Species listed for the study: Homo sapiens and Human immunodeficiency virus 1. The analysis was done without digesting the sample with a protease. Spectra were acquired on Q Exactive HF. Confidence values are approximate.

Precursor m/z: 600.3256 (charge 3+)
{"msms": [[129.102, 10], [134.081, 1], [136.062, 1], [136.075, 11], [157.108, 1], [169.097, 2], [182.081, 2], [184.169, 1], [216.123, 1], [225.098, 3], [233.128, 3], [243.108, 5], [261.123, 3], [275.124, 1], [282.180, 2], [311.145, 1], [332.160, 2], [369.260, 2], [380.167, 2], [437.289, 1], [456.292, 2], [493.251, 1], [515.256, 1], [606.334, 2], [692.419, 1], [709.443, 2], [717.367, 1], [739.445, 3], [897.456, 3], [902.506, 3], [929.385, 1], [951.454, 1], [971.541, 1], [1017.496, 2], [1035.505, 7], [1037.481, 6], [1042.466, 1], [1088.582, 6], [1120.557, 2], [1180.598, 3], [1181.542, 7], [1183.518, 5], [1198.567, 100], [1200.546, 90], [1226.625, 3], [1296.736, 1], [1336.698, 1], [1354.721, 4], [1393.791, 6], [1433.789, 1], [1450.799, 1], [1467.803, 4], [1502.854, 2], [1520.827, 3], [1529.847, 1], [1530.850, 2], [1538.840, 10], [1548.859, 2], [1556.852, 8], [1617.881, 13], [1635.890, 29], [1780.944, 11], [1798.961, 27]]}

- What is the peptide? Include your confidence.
  1) YPALKNSKYQLLHHS | very strong

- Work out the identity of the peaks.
  Y immonium: 136.075
y2-H2O: 225.098
a2: 233.128
y2: 243.108
b2: 261.123
internal PAL: 282.180
b3: 332.160
y3: 380.167
y4: 493.251
y5: 606.334
y6-NH3: 717.367
y7: 897.456
b8: 902.506
y10: 1226.625
y11-H2O: 1336.698
y11: 1354.721
y12: 1467.803
y13-H2O: 1520.827
y13: 1538.840
b13: 1556.852
y14-H2O: 1617.881
y14: 1635.890
precursor: 1798.961

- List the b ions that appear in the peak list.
  b2, b3, b8 and b13.

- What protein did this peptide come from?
  Cytotoxic and regulatory T-cell molecule (CRTAM, O95727, Homo sapiens), residues 63 to 77.

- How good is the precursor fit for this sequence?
  The m/z should be 600.3248 in theory, so the error is +1.3 ppm.